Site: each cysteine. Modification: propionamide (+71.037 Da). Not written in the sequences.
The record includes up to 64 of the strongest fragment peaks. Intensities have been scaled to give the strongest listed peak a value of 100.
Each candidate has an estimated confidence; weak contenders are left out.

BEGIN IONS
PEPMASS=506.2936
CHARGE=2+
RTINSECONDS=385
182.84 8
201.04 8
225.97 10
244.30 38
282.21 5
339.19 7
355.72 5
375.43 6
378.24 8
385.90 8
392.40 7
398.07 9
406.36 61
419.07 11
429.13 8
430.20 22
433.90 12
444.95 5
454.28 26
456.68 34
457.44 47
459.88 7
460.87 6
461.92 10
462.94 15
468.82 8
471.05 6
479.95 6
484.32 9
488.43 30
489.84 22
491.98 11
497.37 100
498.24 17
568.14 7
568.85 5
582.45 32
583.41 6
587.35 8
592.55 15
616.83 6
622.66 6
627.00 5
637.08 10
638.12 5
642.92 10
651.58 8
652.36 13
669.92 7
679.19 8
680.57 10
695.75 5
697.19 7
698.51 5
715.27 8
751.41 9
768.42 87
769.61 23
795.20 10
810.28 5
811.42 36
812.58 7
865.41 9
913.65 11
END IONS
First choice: VTNDKPIPK
P(correct): 0.99
Close rivals: none found
Formula: C45H78N12O14
Bond coverage: 6 of 8
Observed mass: 1010.573 Da
Stretches of unproven order: N3-D4, P6-I7
Peak assignments: b2 (201.04), y2 (244.30), y3-H2O (339.19), y7^2 (406.36), b4 (430.20), y4 (454.28), y8^2 (456.68), precursor-H2O^2 (497.37), y5 (582.45), y5 iso1 (583.41), b7-NH3 (751.41), b7 (768.42), b7 iso1 (769.61), y7 (811.42), y7 iso1 (812.58), b8 (865.41)

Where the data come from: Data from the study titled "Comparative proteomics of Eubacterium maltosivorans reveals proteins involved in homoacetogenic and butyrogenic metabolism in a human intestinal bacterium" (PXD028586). The specimen is from Eubacterium maltosivorans. Eubacterium maltosivorans, a human intestinal acetogen, was grown on lactate plus acetate, on H2/CO2, or on glucose to find proteins involved in lactate use and in the Wood-Ljungdahl pathway. Cell proteomes from each growth condition (three biological replicates each) were compared. Cells harvested at late exponential phase; in-stage-tip preparation with DTT reduction, acrylamide alkylation, on-tip trypsin digestion on C18 membranes; nanoLC-MS/MS on an LTQ-Orbitrap XL. Recorded for this sample: material: cells; time: late exponential phase. Digestion protease: trypsin. Ion dissociation was performed by CID. Fragment m/z values are accurate only to about 0.5.